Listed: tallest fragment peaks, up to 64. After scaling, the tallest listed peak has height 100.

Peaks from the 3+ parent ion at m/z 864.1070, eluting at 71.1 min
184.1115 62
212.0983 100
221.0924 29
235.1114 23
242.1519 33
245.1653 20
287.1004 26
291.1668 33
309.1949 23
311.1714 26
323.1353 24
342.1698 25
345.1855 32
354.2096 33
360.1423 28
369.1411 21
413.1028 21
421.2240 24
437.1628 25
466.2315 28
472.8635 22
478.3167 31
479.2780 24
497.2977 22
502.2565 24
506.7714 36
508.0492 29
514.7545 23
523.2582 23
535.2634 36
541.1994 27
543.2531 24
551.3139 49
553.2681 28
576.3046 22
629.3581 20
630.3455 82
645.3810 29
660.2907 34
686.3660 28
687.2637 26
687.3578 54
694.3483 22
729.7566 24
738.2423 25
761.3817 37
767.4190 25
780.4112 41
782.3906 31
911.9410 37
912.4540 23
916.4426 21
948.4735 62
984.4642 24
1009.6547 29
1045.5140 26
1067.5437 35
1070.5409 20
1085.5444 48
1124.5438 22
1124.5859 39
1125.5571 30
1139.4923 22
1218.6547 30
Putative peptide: YGAAGGLGGPGGLGGPGGLGGPGGLGGAGVP(+15.99)GR
Certainty: 0.35
Other contenders: none found
Peaks accounted for: b14 1085.54; y14 1124.59; y13 1067.54; y3 345.19; b15-H2O isotope 1125.56; b2 221.09; y8 686.37; b15-H2O 1124.54

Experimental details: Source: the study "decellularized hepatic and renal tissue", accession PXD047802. In terms of species, the sample is from Mus musculus. enzyme=trypsin. The measurements were made on impact II.